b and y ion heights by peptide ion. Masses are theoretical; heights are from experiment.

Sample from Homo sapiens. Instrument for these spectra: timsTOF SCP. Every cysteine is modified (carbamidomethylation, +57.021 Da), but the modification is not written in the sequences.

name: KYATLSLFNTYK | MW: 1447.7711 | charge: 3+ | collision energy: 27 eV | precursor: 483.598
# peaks
- 363.203 / 4443 b3
- 464.250 / 4443 b4
- 525.267 / 9999 y4
- 577.334 / 6059 b5
- 664.366 / 9696 b6
- 872.451 / 6967 y7

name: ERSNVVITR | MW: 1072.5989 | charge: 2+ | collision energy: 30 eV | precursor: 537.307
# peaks
- 389.251 / 7074 y3
- 487.226 / 8691 b4
- 488.319 / 6000 y4
- 586.294 / 9999 b5
- 587.388 / 6230 y5
- 685.363 / 4384 b6
- 701.430 / 7538 y6
- 788.462 / 2461 y7
- 798.447 / 3769 b7
- 899.495 / 7153 b8

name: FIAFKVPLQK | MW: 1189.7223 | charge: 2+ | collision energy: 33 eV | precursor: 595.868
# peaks
- 332.197 / 9140 b3
- 485.308 / 9999 y4
- 584.377 / 6952 y5
- 706.429 / 9521 b6
- 712.472 / 7616 y6
- 859.540 / 1904 y7
- 930.577 / 6664 y8